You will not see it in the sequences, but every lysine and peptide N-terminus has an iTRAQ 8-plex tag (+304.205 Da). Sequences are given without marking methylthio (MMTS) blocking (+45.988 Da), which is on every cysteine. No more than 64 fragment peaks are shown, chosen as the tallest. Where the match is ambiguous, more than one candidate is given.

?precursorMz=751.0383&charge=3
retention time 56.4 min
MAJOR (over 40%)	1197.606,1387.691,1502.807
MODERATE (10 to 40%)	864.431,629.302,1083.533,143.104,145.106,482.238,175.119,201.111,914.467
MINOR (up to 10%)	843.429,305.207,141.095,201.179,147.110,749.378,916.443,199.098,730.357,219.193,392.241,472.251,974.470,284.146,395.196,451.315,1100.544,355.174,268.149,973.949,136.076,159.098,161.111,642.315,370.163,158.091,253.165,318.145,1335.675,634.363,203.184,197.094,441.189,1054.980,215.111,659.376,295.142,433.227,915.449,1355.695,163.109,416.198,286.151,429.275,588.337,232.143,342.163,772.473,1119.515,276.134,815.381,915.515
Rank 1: SLEDDIRSDTSFMFQR - fairly high
Mods: only the fixed ones
Molecular formula: C89[13C]7H151N26[15N]O33S
From protein: Annexin A4 (ANXA4, P09525)
Organism: Homo sapiens
Labelled peaks: 175.119 [y1] | 815.381 [y6] | 916.443 [y7] | 1387.691 [y11] | 392.241 [b1] | 634.363 [b3] | 864.431 [b5] | 1335.675 [b9] | 158.091 [y1-NH3] | 286.151 [y2-NH3] | 433.227 [y3-NH3] | 472.251 [int(DIRS)]

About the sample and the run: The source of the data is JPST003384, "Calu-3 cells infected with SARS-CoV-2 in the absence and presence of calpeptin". Origin (species): Homo sapiens. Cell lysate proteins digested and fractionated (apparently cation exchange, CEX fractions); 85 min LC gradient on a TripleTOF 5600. Conditions of this sample: strain: Calu-3; material: cells. Proteolysis: trypsin. Source instrument: TripleTOF 5600.